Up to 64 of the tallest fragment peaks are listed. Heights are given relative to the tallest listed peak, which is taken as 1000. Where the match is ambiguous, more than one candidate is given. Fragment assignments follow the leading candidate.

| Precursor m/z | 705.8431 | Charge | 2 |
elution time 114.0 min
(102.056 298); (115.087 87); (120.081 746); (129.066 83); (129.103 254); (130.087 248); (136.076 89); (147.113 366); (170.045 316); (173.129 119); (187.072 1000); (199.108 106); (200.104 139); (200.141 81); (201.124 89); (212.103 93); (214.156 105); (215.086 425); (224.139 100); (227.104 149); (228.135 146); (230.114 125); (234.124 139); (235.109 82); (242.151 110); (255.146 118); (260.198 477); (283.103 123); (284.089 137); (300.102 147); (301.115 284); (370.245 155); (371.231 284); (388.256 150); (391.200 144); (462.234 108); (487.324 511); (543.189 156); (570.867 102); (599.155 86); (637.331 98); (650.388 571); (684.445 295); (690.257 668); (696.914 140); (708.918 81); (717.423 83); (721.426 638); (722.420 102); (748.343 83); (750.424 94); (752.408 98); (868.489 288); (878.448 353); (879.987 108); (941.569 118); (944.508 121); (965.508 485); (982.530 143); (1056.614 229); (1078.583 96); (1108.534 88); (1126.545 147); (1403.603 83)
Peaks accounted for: 147.11 -> y(1) +K; 260.20 -> y(2) +I; 388.26 -> y(3) +Q; 487.32 -> y(4) +V; 650.39 -> y(5) +Y; 721.43 -> y(6) +A; 868.49 -> y(7) +F; 982.53 -> y(8) +N; 300.10 -> b(3) +C(+39.99)VG; 543.19 -> b(5) +EN; 690.26 -> b(6) +F; 129.10 -> y(1)-H2O; 130.09 -> y(1)-NH3; 370.25 -> y(3)-H2O; 371.23 -> y(3)-NH3; 965.51 -> y(8)-NH3; 215.09 -> a(2); 187.07 -> int(GE); 200.14 -> int(VQ-CO); 214.16 -> int(QI-CO); 228.14 -> int(VQ); 235.11 -> int(AY); 242.15 -> int(QI); 283.10 -> int(GEN-H2O); 301.12 -> int(GEN); 391.20 -> int(YVQ); 462.23 -> int(AYVQ); 102.06 -> imm E; 120.08 -> imm F; 136.08 -> imm Y
Likeliest peptide: C(+39.99)VGENFAYVQIK (prob. 70%)
Observed mass: 1409.672 Da

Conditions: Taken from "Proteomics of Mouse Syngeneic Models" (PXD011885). The sample is from Mus musculus. Ten commonly used mouse syngeneic tumor models were characterised by proteomics, alongside genomics and transcriptomics, to compare them with human tumors for immuno-oncology model selection. Cells grown in vitro and tumors grown in immunocompetent strain-matched mice were split into membrane-enriched and soluble fractions. These runs are membrane fractions, one per model. Experimental condition: strain: EL4; tumor type: T cell lymphoma; extract: membrane-enriched fraction. The peptides result from digestion with trypsin. Mass spectrometer Q Exactive, fragmentation HCD.